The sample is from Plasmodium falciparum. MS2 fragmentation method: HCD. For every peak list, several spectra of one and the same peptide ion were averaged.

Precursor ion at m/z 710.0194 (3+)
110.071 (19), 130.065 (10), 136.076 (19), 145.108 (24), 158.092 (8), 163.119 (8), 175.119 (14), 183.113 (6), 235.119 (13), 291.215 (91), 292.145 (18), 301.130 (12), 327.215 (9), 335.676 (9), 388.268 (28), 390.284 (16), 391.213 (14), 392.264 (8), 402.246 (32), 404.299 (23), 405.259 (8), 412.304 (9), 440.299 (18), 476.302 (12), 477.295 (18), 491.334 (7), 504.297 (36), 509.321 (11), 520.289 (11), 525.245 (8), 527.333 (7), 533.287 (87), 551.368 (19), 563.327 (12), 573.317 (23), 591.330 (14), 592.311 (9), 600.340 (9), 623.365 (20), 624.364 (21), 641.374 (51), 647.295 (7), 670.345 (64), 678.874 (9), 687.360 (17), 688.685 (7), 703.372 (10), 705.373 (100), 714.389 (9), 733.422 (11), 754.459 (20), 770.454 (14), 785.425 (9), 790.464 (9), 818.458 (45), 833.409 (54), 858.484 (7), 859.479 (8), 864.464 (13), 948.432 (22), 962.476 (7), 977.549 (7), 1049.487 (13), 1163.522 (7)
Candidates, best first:
* [iTRAQ4plex]-M[Oxidation]VISNIFNTDYHMNLR, confident
Bond coverage: 14 of 15
Ion assignments: 175.119 y1 | 402.246 y3 | 533.287 y4 | 670.345 y5 | 335.676 y5++ | 833.409 y6 | 948.432 y7 | 1049.487 y8 | 525.245 y8++ | 1163.522 y9 | 292.145 b1 | 391.213 b2 | 504.297 b3 | 591.330 b4 | 705.373 b5 | 818.458 b6 | 158.092 y1-NH3 | 327.215 b2-CH4SO | 440.299 b3-CH4SO | 527.333 b4-CH4SO | 573.317 b4-H2O | 641.374 b5-CH4SO | 687.360 b5-H2O | 754.459 b6-CH4SO | 476.302 a3 | 563.327 a4 | 790.464 a6 | 688.685 precursor-CH4SO+++ | 301.130 YH internal | 110.071 immonium H | 136.076 immonium Y | 145.108 whole tag